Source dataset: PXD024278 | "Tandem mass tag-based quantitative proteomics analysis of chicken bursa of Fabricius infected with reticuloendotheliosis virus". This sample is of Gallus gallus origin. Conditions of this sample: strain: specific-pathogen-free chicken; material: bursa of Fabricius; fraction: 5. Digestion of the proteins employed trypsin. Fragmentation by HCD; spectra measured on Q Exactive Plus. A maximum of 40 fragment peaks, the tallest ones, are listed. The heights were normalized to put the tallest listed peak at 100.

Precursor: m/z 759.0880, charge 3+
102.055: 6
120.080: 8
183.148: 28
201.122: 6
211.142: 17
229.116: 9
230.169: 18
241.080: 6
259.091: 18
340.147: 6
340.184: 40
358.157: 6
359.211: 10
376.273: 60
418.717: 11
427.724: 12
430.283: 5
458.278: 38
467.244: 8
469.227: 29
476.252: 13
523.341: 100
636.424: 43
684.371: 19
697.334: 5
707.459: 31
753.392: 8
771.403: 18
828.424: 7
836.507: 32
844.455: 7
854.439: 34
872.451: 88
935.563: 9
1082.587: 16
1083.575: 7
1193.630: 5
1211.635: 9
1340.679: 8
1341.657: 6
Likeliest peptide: (tmt)-EVPESTPIEEVEALFK(tmt) 0.99
PTMs: a TMT 6/10/11-plex tag on the N-terminus and a TMT 6/10/11-plex tag on K16; Elemental formula: C98[13C]8H169N19[15N]2O33; Calculated monoisotopic mass: 2274.2401 Da; Precursor mass error: +0.9 ppm; Matched intensity: 91%; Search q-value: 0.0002; Measured neutral mass: 2274.242 Da; Order not fixed by the main ion series: P3-E4, P7-I8
Fragment assignments:
102.055: 6 [Imm-E]
120.080: 8 [Imm-F]
183.148: 28 [int PI-CO]
201.122: 6 [int EV-CO]
211.142: 17 [int PI]
229.116: 9 [int EV]
230.169: 18 [intact tag]
241.080: 6 [int EE-H2O]
259.091: 18 [int EE]
340.147: 6 [int EEV-H2O]
340.184: 40 [int PIE]
358.157: 6 [int EEV]
359.211: 10 [b1]
376.273: 60 [y1]
418.717: 11 [?]
427.724: 12 [?]
430.283: 5 [a2]
458.278: 38 [b2]
467.244: 8 [?]
469.227: 29 [int PIEE]
476.252: 13 [?]
523.341: 100 [y2]
636.424: 43 [y3]
684.371: 19 [b4]
697.334: 5 [int PIEEVE]
707.459: 31 [y4]
753.392: 8 [b5-H2O]
771.403: 18 [b5]
828.424: 7 [?]
836.507: 32 [y5]
844.455: 7 [a6]
854.439: 34 [b6-H2O]
872.451: 88 [b6]
935.563: 9 [y6]
1082.587: 16 [b8]
1083.575: 7 [?]
1193.630: 5 [?]
1211.635: 9 [b9]
1340.679: 8 [b10]
1341.657: 6 [?]